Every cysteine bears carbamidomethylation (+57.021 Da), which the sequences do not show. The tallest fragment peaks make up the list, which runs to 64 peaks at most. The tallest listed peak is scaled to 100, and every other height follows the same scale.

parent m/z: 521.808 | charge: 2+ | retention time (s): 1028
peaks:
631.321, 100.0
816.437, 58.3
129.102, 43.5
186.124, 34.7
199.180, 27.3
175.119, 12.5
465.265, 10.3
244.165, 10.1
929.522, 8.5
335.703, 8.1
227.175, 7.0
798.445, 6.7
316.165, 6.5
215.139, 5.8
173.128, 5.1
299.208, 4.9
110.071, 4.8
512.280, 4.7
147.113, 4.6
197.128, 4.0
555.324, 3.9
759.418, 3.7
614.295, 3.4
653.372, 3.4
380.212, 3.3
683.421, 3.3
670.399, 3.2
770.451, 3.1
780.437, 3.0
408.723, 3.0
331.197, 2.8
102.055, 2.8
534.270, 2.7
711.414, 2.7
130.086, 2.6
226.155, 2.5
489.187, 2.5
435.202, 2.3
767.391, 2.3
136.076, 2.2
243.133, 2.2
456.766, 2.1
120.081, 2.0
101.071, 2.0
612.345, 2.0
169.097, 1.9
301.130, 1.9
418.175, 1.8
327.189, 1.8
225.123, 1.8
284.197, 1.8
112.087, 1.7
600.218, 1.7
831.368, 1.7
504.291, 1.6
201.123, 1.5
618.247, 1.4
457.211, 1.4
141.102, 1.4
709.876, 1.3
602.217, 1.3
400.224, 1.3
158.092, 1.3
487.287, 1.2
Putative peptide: ILGKPVMER, 99%
Modifications: none
Molecular formula: C46H83N13O12S
Calculated mass: 1041.6005 Da
Bond coverage: 7 of 8
From protein: Guanidinoacetate N-methyltransferase (GAMT, Q14353)
Position in protein: 36-44
Species: Homo sapiens
Neutral mass: 1041.601 Da
Stretches of unproven order: M7-E8
Fragment matches:
  631.321 y5
  816.437 y7
  186.124 int GK
  199.180 a2
  175.119 y1
  465.265 y8^2
  929.522 y8
  227.175 b2
  316.165 y5^2
  299.208 int LGK
  197.128 int PV
  759.418 y6
  614.295 y5-NH3
  380.212 y6^2
  408.723 y7^2
  102.055 E immonium
  534.270 y4
  226.155 int KP
  435.202 y3
  418.175 y3-NH3
  284.197 b3
  112.087 R-NH3 immonium
  457.211 int PVME
  158.092 y1-NH3

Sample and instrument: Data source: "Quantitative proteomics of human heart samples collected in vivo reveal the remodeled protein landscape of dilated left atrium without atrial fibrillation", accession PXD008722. Sample organism: Homo sapiens. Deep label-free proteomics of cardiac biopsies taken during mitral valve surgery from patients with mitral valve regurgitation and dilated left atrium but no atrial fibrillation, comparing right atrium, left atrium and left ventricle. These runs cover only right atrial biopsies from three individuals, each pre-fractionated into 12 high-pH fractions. Sample details: material: right atrium biopsy; clinical group: mitral valve regurgitation; fraction: 10. The proteins underwent trypsin digestion. Instrument: Q Exactive (fragmentation by HCD).